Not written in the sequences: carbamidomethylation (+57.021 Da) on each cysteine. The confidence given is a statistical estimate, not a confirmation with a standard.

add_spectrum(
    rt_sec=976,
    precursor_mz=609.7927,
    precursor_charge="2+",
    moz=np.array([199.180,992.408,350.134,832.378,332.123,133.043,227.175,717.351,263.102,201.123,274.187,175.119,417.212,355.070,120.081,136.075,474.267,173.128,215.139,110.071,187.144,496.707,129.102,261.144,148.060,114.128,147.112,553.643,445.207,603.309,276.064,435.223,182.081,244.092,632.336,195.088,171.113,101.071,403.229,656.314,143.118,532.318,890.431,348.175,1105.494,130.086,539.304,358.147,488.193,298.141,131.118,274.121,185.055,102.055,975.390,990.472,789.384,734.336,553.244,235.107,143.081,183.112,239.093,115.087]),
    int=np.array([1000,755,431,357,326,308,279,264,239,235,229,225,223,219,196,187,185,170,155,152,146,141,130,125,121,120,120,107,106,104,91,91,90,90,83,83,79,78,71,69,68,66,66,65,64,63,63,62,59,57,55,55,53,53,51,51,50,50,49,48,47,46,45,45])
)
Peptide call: LLCDNEAEVR, 0.99
Calculated monoisotopic mass: 1217.5710 Da; Explained intensity: 47%; Bond coverage: 9 of 9; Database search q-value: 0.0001; Source protein: Serine/threonine-protein phosphatase 2A 65 kDa regulatory subunit A gamma isoform (PP2AA3, Q38951); Residues: 288-297
Fragment assignments: imm(E) 102.055; imm(C(cam)) 133.043; y1 175.119; a2 199.180; b2 227.175; internal NE 244.092; internal LC 274.121; y2 274.187; internal CD 276.064; y3 403.229; y4 474.267; y8-NH3++ 488.193; y8++ 496.707; y9++ 553.244; y5 603.309; y6 717.351; y7 832.378; y8-NH3 975.390; y8 992.408; y9 1105.494

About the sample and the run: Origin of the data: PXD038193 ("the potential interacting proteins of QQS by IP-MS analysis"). Sampled organism(s): Arabidopsis thaliana. Experimental condition: material: anthers; time: flower stage 12-15; genotype: QQS overexpression (35S:QQS-GFP); extract: anti-GFP immunoprecipitation. Proteins were digested with trypsin. The fragmentation method was HCD, and the measurements were made on LTQ.